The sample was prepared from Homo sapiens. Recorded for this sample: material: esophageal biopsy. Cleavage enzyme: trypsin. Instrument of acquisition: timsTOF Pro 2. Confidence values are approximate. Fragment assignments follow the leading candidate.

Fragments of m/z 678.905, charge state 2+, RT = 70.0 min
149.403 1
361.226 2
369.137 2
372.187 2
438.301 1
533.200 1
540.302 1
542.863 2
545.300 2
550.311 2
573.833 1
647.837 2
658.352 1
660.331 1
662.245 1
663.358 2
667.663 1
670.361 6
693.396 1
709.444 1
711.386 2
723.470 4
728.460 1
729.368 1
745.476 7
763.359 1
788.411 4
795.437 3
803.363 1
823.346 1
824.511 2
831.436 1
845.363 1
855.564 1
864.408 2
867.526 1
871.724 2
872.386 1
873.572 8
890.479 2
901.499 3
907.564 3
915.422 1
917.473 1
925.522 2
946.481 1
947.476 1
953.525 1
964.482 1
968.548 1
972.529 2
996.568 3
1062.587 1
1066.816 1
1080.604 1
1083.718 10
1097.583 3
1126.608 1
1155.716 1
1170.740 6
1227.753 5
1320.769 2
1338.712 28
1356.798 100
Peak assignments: 745.476 [y7], 873.572 [y8 +K], 1083.718 [y10 +PI], 1170.740 [y11 +S], 1227.753 [y12 +G], 925.522 [b9], 996.568 [b10 +A], 728.460 [y7-NH3], 855.564 [y8-H2O], 693.396 [b7-H2O], 1080.604 [b11-NH3], 540.302 [b11-H2O 2+], 1356.798 [p]
Best candidate: EGSPIKVTLATLK
Reliability: near certain
PTMs: none | Chemical formula: C61H109N15O19 | Monoisotopic mass: 1355.8024 Da | From protein: Nucleophosmin (NPM1, P06748) | Residues: 68-80 | Observed mass: 1355.795 Da | Residues whose order the peaks leave open: P4-I5, V7-L9, T11-K13